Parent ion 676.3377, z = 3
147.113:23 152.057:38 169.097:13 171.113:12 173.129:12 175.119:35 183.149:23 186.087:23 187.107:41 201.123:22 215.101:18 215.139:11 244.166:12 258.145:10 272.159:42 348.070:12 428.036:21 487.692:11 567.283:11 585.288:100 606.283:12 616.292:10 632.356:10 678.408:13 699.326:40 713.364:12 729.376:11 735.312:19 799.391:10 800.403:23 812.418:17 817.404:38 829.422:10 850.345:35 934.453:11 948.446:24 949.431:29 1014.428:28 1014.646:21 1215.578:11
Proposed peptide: FLHW[Dioxidation]LATEGQINPPDEK (35%)
Matched peaks:
* 147.113 = y1
* 585.288 = y5
* 699.326 = y6
* 812.418 = y7
* 616.292 = b4
* 729.376 = b5
* 800.403 = b6
* 1215.578 = b10
* 258.145 = y2-H2O
* 567.283 = y5-H2O

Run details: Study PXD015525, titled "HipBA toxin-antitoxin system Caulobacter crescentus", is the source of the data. The origin of the sample is Caulobacter vibrioides NA1000. The study examines three hipBA toxin-antitoxin modules in Caulobacter crescentus and their role in antibiotic persistence and phosphorylation of aminoacyl-tRNA synthetases. These runs are an initial phosphoproteome of unstressed wild-type NA1000 in exponential growth, analysed as strong cation exchange fractions enriched for phosphopeptides. Recorded for this sample: strain: NA1000; material: cells; genotype: wild type; time: exponential phase; medium: PYE; extract: SCX fraction, IMAC phosphopeptide enrichment. The proteins were cleaved with trypsin. The fragmentation method was HCD, and the measurements were made on Q Exactive.